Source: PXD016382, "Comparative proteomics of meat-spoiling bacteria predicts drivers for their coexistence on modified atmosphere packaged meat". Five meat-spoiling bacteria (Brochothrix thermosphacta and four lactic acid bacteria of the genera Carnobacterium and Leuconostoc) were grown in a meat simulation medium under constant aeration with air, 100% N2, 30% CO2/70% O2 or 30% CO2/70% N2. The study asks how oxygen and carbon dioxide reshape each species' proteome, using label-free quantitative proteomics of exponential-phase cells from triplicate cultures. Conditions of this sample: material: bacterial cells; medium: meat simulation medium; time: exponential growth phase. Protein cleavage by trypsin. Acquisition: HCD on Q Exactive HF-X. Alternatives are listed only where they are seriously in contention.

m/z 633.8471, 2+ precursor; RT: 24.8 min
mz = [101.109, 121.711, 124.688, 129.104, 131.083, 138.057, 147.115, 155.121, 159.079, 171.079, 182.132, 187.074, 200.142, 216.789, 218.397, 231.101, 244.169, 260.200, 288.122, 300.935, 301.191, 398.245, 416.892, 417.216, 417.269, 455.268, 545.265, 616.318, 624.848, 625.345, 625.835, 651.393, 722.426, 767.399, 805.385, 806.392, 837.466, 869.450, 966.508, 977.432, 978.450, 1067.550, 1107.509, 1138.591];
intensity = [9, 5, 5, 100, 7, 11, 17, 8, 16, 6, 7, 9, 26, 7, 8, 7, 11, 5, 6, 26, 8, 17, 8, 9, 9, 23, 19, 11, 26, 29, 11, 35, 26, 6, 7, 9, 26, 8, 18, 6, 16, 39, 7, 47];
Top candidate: KATEDAPVGPGPK
Est. probability: 0.99
PTMs: none; Molecular formula: C55H91N15O19; Precursor mass error: +14.3 ppm; Explained intensity: 73%; Bond coverage: 11 of 12; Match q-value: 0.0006; From protein: Dipeptidase PepV (pepV, A0AAW9K5N3); Protein positions: 34-46; Neutral mass: 1265.680 Da; Cleavage: one end was not made by the enzyme
Matched peaks:
101.109 a1
129.104 y1-H2O
147.115 y1
159.079 int. DA-CO
182.132 b2-H2O
187.074 int. DA
200.142 b2
231.101 int. TE
244.169 y2
301.191 b3
398.245 y4
455.268 y5
545.265 b5
624.848 parent-H2O++
625.345 parent-H2O++ isotope
651.393 y7
722.426 y8
837.466 y9
869.450 b9
966.508 b10
1067.550 y11
1138.591 y12